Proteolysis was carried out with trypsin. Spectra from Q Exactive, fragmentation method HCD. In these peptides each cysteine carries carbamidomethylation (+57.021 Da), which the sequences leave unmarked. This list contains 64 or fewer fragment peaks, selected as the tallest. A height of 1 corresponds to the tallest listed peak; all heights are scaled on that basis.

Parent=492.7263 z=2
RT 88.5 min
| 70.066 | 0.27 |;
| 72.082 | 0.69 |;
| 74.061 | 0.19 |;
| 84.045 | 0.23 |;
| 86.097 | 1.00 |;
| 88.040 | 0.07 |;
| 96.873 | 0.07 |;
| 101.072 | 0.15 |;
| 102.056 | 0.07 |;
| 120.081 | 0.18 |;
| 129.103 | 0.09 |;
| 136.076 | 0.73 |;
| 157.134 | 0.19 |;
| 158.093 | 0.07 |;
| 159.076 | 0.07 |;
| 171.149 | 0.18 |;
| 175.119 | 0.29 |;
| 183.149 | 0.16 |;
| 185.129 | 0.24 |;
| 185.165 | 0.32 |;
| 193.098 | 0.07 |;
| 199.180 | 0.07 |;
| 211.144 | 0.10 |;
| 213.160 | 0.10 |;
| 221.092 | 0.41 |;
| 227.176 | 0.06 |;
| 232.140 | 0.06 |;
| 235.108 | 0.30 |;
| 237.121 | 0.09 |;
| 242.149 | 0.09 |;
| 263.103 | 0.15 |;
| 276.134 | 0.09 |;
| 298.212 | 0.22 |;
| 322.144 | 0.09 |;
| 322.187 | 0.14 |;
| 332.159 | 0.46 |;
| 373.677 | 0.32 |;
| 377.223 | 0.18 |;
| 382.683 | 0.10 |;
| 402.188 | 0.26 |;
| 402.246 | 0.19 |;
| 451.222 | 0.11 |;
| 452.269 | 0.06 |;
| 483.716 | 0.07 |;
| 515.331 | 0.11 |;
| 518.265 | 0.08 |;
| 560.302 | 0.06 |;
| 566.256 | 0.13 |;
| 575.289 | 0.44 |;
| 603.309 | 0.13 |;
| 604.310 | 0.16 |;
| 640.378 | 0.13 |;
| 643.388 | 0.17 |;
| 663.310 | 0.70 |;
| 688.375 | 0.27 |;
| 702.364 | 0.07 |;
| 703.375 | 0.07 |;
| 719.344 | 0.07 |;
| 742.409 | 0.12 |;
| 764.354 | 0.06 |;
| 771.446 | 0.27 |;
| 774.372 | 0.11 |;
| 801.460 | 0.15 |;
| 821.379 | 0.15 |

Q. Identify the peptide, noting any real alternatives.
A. YGTPDEFR - 99%

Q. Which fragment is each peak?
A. 136.076 immonium Y, 663.310 y5+, 332.159 y5++, 221.092 b2+, 373.677 y6-H2O++, 175.119 y1+, 70.066 immonium P, 402.188 y7-H2O++, 84.045 immonium E-H2O, 74.061 immonium T, 120.081 immonium F, 821.379 y7+, 322.187 y2+, 566.256 y4+, 382.683 y6++, 158.093 y1-NH3+, 88.040 immonium D, 483.716 parent-H2O++, 193.098 a2+, 102.056 immonium E, 764.354 y6+

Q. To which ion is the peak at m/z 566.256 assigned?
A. m/z 566.256 corresponds to y4+, i.e. the last 4 residues (DEFR), charge 1+.

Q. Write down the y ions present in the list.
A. y1, y2, y4, y5, y6 and y7.

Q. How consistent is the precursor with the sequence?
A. The calculated m/z equals 492.7247; accordingly, the error equals +3.2 ppm.